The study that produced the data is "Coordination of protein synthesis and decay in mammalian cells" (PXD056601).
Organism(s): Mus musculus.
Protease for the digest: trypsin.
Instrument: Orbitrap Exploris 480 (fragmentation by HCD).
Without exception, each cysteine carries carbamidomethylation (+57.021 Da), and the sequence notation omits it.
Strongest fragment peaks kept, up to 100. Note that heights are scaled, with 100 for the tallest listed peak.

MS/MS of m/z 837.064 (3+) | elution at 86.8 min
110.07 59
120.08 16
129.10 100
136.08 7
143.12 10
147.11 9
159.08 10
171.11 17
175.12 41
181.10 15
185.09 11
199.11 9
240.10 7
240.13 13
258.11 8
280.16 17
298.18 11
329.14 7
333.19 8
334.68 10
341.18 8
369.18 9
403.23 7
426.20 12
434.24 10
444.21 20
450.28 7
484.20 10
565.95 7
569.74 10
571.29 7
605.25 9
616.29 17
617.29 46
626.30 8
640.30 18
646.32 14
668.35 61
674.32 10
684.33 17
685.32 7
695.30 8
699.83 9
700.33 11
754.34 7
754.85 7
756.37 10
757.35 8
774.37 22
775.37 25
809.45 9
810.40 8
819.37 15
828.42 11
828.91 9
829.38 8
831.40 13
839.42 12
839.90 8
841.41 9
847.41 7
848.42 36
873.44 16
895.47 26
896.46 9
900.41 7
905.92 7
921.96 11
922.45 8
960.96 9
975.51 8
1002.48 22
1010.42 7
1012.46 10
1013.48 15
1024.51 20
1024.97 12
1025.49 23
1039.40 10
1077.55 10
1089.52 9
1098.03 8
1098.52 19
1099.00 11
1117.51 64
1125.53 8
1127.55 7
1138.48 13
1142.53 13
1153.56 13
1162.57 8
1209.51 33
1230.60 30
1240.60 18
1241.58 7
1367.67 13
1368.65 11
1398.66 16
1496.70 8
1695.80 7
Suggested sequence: GEKEQQEAIEHIDEVQNEIDR
Match confidence: 99%
Modified residues: none | Formula: C103H165N31O42 | Calculated mass: 2508.1728 Da | Intensity explained: 34% | Backbone bonds with an ion: 15 of 20 | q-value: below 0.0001 | Order not shown by the fragments: G1-K3, N17-E18, I19-D20
Peaks accounted for:
m/z 110.07: imm. H
m/z 159.08: a2
m/z 175.12: y1
m/z 403.23: y3
m/z 426.20: b4-H2O
m/z 444.21: b4
m/z 640.30: b11 2+
m/z 646.32: y5
m/z 684.33: y11 2+
m/z 700.33: b6
m/z 754.34: b13 2+
m/z 754.85: b13 2+ M+1
m/z 756.37: y6-H2O
m/z 757.35: y6-NH3
m/z 774.37: y6
m/z 829.38: b7
m/z 831.40: precursor-NH3 3+
m/z 873.44: y7
m/z 900.41: b8
m/z 960.96: y16-NH3 2+
m/z 1002.48: y8
m/z 1013.48: b9
m/z 1024.97: y17-NH3 2+
m/z 1098.03: y18 2+
m/z 1117.51: y9
m/z 1142.53: b10
m/z 1153.56: y19-NH3 2+
m/z 1230.60: y10
m/z 1367.67: y11
m/z 1496.70: y12